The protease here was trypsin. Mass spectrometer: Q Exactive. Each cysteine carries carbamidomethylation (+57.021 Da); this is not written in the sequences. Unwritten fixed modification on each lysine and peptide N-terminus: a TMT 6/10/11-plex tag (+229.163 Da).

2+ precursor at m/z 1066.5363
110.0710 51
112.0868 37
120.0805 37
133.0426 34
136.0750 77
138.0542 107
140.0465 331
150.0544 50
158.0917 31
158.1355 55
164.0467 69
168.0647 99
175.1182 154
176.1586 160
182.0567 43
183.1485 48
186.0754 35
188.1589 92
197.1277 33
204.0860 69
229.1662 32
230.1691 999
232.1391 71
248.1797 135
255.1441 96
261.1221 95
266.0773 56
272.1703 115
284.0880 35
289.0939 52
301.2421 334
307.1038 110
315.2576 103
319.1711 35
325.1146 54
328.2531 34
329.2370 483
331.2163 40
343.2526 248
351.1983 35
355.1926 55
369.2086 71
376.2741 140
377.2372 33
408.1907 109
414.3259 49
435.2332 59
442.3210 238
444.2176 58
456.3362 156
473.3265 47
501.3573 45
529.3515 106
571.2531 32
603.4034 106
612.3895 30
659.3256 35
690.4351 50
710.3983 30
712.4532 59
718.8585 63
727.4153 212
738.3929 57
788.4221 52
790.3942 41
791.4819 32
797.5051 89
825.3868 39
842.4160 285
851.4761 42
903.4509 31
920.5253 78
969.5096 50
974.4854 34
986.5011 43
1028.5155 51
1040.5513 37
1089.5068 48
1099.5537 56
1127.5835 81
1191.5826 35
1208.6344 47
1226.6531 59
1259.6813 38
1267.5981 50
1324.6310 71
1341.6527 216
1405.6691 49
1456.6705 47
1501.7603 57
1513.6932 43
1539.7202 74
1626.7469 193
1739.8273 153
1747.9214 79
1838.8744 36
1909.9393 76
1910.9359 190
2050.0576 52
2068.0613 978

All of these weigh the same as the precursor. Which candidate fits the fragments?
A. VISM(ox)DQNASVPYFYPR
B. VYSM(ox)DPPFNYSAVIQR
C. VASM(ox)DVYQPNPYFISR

A, peptide VISM(ox)DQNASVPYFYPR. How many b and y ions match? 12 for A, 2 for B and 2 for C.

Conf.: 99%
Matched peaks: 230.1691 = intact tag, 329.2370 = b1+, 301.2421 = a1+, 842.4160 = y6+, 442.3210 = b2+, 1341.6527 = y11+, 727.4153 = b5-CH4SO+, 1626.7469 = y14-CH4SO+, 175.1182 = y1+, 1739.8273 = y15-CH4SO+, 272.1703 = y2+, 408.1907 = internal-PYF, 529.3515 = b3+, 255.1441 = y2-NH3+, 1127.5835 = b9-CH4SO+, 136.0750 = imm. Y, 1539.7202 = y13-CH4SO+, 1324.6310 = y11-NH3+, 1226.6531 = b10-CH4SO+, 435.2332 = y3+, 1099.5537 = y9+, 1028.5155 = y8+, 969.5096 = b7-CH4SO+, 414.3259 = a2+, 1456.6705 = y12+, 501.3573 = a3+, 825.3868 = y6-NH3+, 120.0805 = imm. F, 112.0868 = imm. R-NH3, 1040.5513 = b8-CH4SO+, 1191.5826 = b9+, 571.2531 = internal-PYFY, 158.0917 = y1-NH3+, 612.3895 = b4-CH4SO+